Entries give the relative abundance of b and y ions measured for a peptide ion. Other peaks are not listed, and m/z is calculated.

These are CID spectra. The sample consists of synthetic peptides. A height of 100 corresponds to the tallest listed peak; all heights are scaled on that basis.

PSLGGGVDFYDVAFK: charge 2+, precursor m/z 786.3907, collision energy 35
1004.472 ... 100.0% y8
1274.605 ... 79.0% y12
1108.495 ... 47.0% b11
694.348 ... 43.0% y13(2+)
1217.584 ... 43.0% y11
889.445 ... 42.0% y7
464.287 ... 33.0% y4
683.336 ... 31.0% b8
1160.562 ... 31.0% y10
1387.689 ... 28.0% y13
1103.541 ... 25.0% y9
742.377 ... 24.0% y6
568.309 ... 23.0% b7
365.218 ... 18.0% y3
1278.600 ... 16.0% b13
579.314 ... 14.0% y5
1207.563 ... 12.0% b12
294.181 ... 10.0% y2
737.864 ... 9.0% y14(2+)
1474.721 ... 9.0% y14
993.468 ... 8.0% b10
830.404 ... 7.0% b9
1425.668 ... 7.0% b14
355.198 ... 5.0% b4
469.241 ... 5.0% b6
298.176 ... 4.0% b3
637.806 ... 4.0% y12(2+)
580.785 ... 3.0% y10(2+)
412.219 ... 2.0% b5
552.274 ... 1.0% y9(2+)
609.295 ... 1.0% y11(2+)

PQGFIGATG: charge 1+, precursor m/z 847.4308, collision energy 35
671.351 ... 100.0% b7
543.293 ... 78.2% b5
772.399 ... 70.5% b8
430.208 ... 51.3% b4
600.314 ... 21.8% b6
418.230 ... 17.9% y5
283.140 ... 16.7% b3
622.320 ... 14.1% y7
565.298 ... 9.0% y6
750.378 ... 5.1% y8
305.146 ... 3.8% y4

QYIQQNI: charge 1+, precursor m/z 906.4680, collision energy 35
775.373 ... 100.0% b6
661.330 ... 90.7% b5
502.262 ... 83.3% y4
533.272 ... 68.5% b4
615.346 ... 68.5% y5
374.203 ... 38.9% y3
405.213 ... 35.2% b3
778.409 ... 13.0% y6
292.129 ... 5.6% b2

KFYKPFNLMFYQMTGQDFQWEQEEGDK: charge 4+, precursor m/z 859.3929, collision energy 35
1020.427 ... 100.0% y8
1208.069 ... 90.0% b19(2+)
1070.505 ... 89.0% b17(2+)
805.715 ... 82.0% b19(3+)
834.348 ... 71.0% y7
1096.820 ... 67.0% b26(3+)
705.305 ... 53.0% y6
1144.039 ... 53.0% b18(2+)
910.755 ... 48.0% b21(3+)
996.456 ... 47.0% b23(3+)
920.452 ... 45.0% b14(2+)
1039.470 ... 44.0% b24(3+)
953.442 ... 43.0% b22(3+)
804.408 ... 40.0% b12(2+)
763.029 ... 38.0% b18(3+)
714.006 ... 37.0% b17(3+)
869.928 ... 37.0% b13(2+)
1012.992 ... 36.0% b16(2+)
1148.485 ... 34.0% y9
577.246 ... 31.0% y5
448.204 ... 22.0% y4
798.334 ... 21.0% y13(2+)
319.161 ... 20.0% y3
1058.477 ... 20.0% b25(3+)
510.717 ... 19.0% y8(2+)
1301.108 ... 19.0% b20(2+)
585.312 ... 18.0% b9(2+)
613.970 ... 18.0% b14(3+)
574.746 ... 15.0% y9(2+)
658.847 ... 15.0% b10(2+)
740.378 ... 15.0% b11(2+)
769.823 ... 14.0% y12(2+)
1365.630 ... 14.0% b21(2+)
948.962 ... 13.0% b15(2+)
1295.554 ... 12.0% y10
648.281 ... 11.0% y10(2+)
1059.939 ... 11.0% y17(2+)
1410.581 ... 11.0% y11
1198.994 ... 10.0% y19(2+)
567.329 ... 9.0% b4
848.858 ... 7.0% y14(2+)
1053.800 ... 7.0% y25(3+)
353.156 ... 6.0% y6(2+)
632.977 ... 5.0% b15(3+)
675.664 ... 5.0% b16(3+)
1133.473 ... 5.0% y18(2+)
276.171 ... 4.0% b2
390.544 ... 4.0% b9(3+)
439.234 ... 4.0% b3
493.921 ... 4.0% b11(3+)
1038.577 ... 4.0% b8
1169.618 ... 4.0% b9
519.792 ... 3.0% b8(2+)
536.607 ... 3.0% b12(3+)
914.378 ... 3.0% y15(2+)
978.407 ... 3.0% y16(2+)
999.446 ... 3.0% y24(3+)
1102.823 ... 3.0% y26(3+)
1429.659 ... 3.0% b22(2+)
463.250 ... 2.0% b7(2+)
580.288 ... 2.0% b13(3+)
925.493 ... 2.0% b7
1538.639 ... 2.0% y12
1595.661 ... 2.0% y13
284.168 ... 1.0% b4(2+)
1255.536 ... 1.0% y20(2+)

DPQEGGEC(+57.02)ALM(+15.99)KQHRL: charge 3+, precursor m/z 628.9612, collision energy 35
708.348 ... 100.0% y12(2+)
772.869 ... 71.0% y13(2+)
553.320 ... 45.0% y4
828.451 ... 28.0% y6
836.898 ... 28.0% y14(2+)
470.188 ... 14.0% b4
679.837 ... 14.0% y11(2+)
586.805 ... 8.0% y9(2+)
341.146 ... 5.0% b3
471.271 ... 5.0% y7(2+)
527.210 ... 4.0% b5
651.326 ... 4.0% y10(2+)
425.262 ... 3.0% y3
213.087 ... 2.0% b2
288.203 ... 2.0% y2
681.415 ... 2.0% y5
713.274 ... 2.0% b7
414.729 ... 1.0% y6(2+)
506.790 ... 1.0% y8(2+)
877.391 ... 1.0% b15(2+)